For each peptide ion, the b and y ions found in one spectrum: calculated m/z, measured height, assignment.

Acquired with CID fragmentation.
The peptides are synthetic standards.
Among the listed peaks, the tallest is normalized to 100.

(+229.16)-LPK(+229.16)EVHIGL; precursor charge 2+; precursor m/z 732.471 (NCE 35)
343.254 -> 12 b1
439.266 -> 4 y4
463.807 -> 8 b4^2+
513.342 -> 9 b5^2+
538.335 -> 3 y5
561.348 -> 8 y8^2+
581.871 -> 100 b6^2+
638.413 -> 44 b7^2+
667.377 -> 28 y6
797.565 -> 1 b3
926.608 -> 8 b4
1024.635 -> 1 y7
1025.676 -> 10 b5
1121.688 -> 26 y8
1162.735 -> 2 b6

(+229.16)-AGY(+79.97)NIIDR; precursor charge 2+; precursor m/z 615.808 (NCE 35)
175.119 -> 11 y1
258.661 -> 1 y4^2+
290.146 -> 23 y2
301.207 -> 11 b1
315.682 -> 2 y5^2+
358.229 -> 9 b2
403.230 -> 8 y3
437.197 -> 1 y6^2+
465.708 -> 7 y7^2+
516.314 -> 11 y4
601.258 -> 18 b3
630.357 -> 2 y5
715.301 -> 13 b4
828.385 -> 34 b5
873.387 -> 3 y6
930.408 -> 12 y7
941.469 -> 38 b6
1056.496 -> 100 b7

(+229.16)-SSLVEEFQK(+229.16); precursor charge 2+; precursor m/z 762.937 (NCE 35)
317.202 -> 14 b1
376.276 -> 44 y1
404.234 -> 31 b2
504.334 -> 29 y2
504.782 -> 1 y6^2+
517.318 -> 67 b3
616.387 -> 67 b4
651.403 -> 78 y3
745.429 -> 69 b5
780.445 -> 61 y4
874.472 -> 81 b6
909.488 -> 100 y5
1008.556 -> 72 y6
1021.540 -> 35 b7
1121.640 -> 28 y7
1149.599 -> 36 b8
1208.672 -> 36 y8

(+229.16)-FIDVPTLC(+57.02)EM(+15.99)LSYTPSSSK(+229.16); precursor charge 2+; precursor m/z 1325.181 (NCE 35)
376.276 -> 3 y1
377.239 -> 3 b1
463.308 -> 5 y2
490.323 -> 10 b2
550.340 -> 6 y3
599.829 -> 1 y9^2+
605.350 -> 100 b3
637.372 -> 2 y4
704.418 -> 62 b4
734.425 -> 62 y5
801.471 -> 2 b5
817.884 -> 3 y12^2+
835.472 -> 38 y6
874.426 -> 2 y13^2+
902.518 -> 7 b6
973.476 -> 2 y15^2+
998.536 -> 18 y7
1015.603 -> 11 b7
1080.524 -> 2 y17^2+
1085.568 -> 33 y8
1137.066 -> 3 y18^2+
1175.633 -> 9 b8
1198.652 -> 7 y9
1304.676 -> 11 b9
1345.687 -> 4 y10
1451.711 -> 4 b10
1474.730 -> 7 y11
1564.795 -> 12 b11
1634.760 -> 14 y12
1651.827 -> 8 b12
1747.844 -> 3 y13
1814.891 -> 7 b13
1848.892 -> 4 y14
1915.938 -> 15 b14
1945.945 -> 34 y15

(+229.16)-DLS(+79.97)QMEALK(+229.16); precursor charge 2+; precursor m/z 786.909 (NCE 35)
345.197 -> 51 b1
376.276 -> 100 y1
410.744 -> 2 y5^2+
458.281 -> 36 b2
474.773 -> 3 y6^2+
489.360 -> 43 y2
558.272 -> 7 y7^2+
560.397 -> 84 y3
614.814 -> 3 y8^2+
625.280 -> 3 b3
689.440 -> 89 y4
753.338 -> 16 b4
820.480 -> 41 y5
884.379 -> 22 b5
948.539 -> 79 y6
1013.421 -> 39 b6
1084.458 -> 23 b7
1115.537 -> 19 y7
1197.542 -> 29 b8
1228.621 -> 18 y8

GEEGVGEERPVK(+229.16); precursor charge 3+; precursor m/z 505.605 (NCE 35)
187.071 -> 13 b2
286.702 -> 7 y3^2+
316.114 -> 5 b3
364.753 -> 6 y4^2+
373.135 -> 3 b4
376.276 -> 7 y1
429.274 -> 20 y5^2+
472.204 -> 37 b5
475.344 -> 3 y2
493.795 -> 14 y6^2+
522.306 -> 100 y7^2+
529.225 -> 2 b6
570.270 -> 2 b11^2+
571.840 -> 13 y8^2+
572.397 -> 18 y3
600.351 -> 58 y9^2+
658.268 -> 2 b7
664.872 -> 63 y10^2+
943.412 -> 1 b9

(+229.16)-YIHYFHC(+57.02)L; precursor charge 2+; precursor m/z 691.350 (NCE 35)
292.133 -> 16 y2
393.234 -> 10 b1
403.724 -> 10 b4^2+
429.191 -> 38 y3
477.258 -> 14 b5^2+
506.318 -> 15 b2
545.787 -> 68 b6^2+
576.260 -> 22 y4
625.803 -> 94 b7^2+
643.377 -> 49 b3
739.323 -> 14 y5
806.440 -> 56 b4
876.382 -> 11 y6
953.508 -> 100 b5
989.466 -> 4 y7
1090.567 -> 27 b6

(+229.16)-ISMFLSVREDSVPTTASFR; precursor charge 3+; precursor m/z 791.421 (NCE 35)
322.187 -> 1 y2
343.254 -> 18 b1
390.206 -> 2 y7^2+
409.219 -> 2 y3
430.286 -> 5 b2
439.740 -> 1 y8^2+
480.257 -> 4 y4
540.770 -> 3 y10^2+
561.327 -> 8 b3
581.304 -> 6 y5
582.344 -> 13 b8^2+
605.291 -> 4 y11^2+
646.865 -> 13 b9^2+
682.352 -> 44 y6
683.341 -> 18 y12^2+
704.379 -> 100 b10^2+
708.395 -> 24 b4
732.876 -> 13 y13^2+
747.895 -> 41 b11^2+
776.392 -> 46 y14^2+
779.405 -> 76 y7
797.429 -> 19 b12^2+
821.479 -> 17 b5
832.934 -> 8 y15^2+
845.955 -> 11 b13^2+
878.473 -> 11 y8
896.479 -> 10 b14^2+
906.468 -> 7 y16^2+
908.511 -> 13 b6
947.003 -> 12 b15^2+
965.505 -> 67 y9
971.988 -> 10 y17^2+
982.522 -> 16 b16^2+
1007.580 -> 9 b7
1015.504 -> 75 y18^2+
1026.038 -> 10 b17^2+
1080.532 -> 16 y10
1099.572 -> 17 b18^2+
1163.681 -> 2 b8
1209.575 -> 9 y11
1292.723 -> 1 b9
1365.676 -> 1 y12
1407.750 -> 3 b10
1593.851 -> 4 b12

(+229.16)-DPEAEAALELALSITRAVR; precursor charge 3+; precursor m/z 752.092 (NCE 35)
345.197 -> 16 b1
442.250 -> 1 b2
458.290 -> 2 y8^2+
550.351 -> 8 y10^2+
571.292 -> 6 b3
602.373 -> 2 y5
614.872 -> 2 y11^2+
642.330 -> 5 b4
671.414 -> 3 y12^2+
706.933 -> 3 y13^2+
715.457 -> 4 y6
742.451 -> 9 y14^2+
771.372 -> 7 b5
802.489 -> 2 y7
806.973 -> 1 y15^2+
842.409 -> 16 b6
907.013 -> 3 y17^2+
913.446 -> 13 b7
915.573 -> 3 y8
955.525 -> 100 b16^2+
986.611 -> 1 y9
991.044 -> 12 b17^2+
1026.531 -> 6 b8
1040.578 -> 22 b18^2+
1099.695 -> 2 y10
1155.573 -> 5 b9

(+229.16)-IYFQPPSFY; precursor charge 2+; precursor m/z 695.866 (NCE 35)
329.150 -> 3 y2
506.318 -> 1 b2
513.234 -> 3 y4
610.287 -> 81 y5
653.386 -> 8 b3
738.346 -> 5 y6
781.445 -> 100 b4
878.497 -> 3 b5
1062.582 -> 7 b7
1209.651 -> 1 b8

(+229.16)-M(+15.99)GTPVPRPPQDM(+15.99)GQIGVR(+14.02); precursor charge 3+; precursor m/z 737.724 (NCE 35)
288.203 -> 2 y2
293.687 -> 1 y5^2+
322.198 -> 1 y6^2+
345.224 -> 4 y3
377.206 -> 9 b1
434.227 -> 4 b2
453.229 -> 4 y8^2+
458.309 -> 9 y4
492.779 -> 6 b7^2+
517.258 -> 5 y9^2+
535.275 -> 28 b3
541.305 -> 6 b8^2+
565.785 -> 4 y10^2+
586.367 -> 7 y5
589.831 -> 7 b9^2+
614.311 -> 13 y11^2+
632.328 -> 11 b4
643.389 -> 12 y6
653.861 -> 7 b10^2+
692.362 -> 25 y12^2+
711.374 -> 100 b11^2+
731.396 -> 22 b5
740.888 -> 5 y13^2+
784.892 -> 12 b12^2+
790.424 -> 33 y7
813.402 -> 4 b13^2+
828.449 -> 1 b6
838.949 -> 86 y15^2+
877.432 -> 11 b14^2+
889.473 -> 16 y16^2+
905.451 -> 3 y8
917.983 -> 40 y17^2+
933.974 -> 15 b15^2+
962.485 -> 7 b16^2+
984.550 -> 5 b7
1012.019 -> 17 b17^2+
1033.510 -> 8 y9
1081.603 -> 2 b8
1130.562 -> 2 y10
1227.615 -> 6 y11
1306.714 -> 1 b10

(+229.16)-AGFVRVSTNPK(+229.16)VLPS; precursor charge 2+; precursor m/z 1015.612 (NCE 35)
760.467 -> 2 b5
808.488 -> 25 b11^2+
858.022 -> 70 b12^2+
859.535 -> 5 b6
869.566 -> 7 y6
914.564 -> 100 b13^2+
946.567 -> 1 b7
963.090 -> 3 b14^2+
983.609 -> 5 y7
1161.658 -> 7 b9
1171.688 -> 1 y9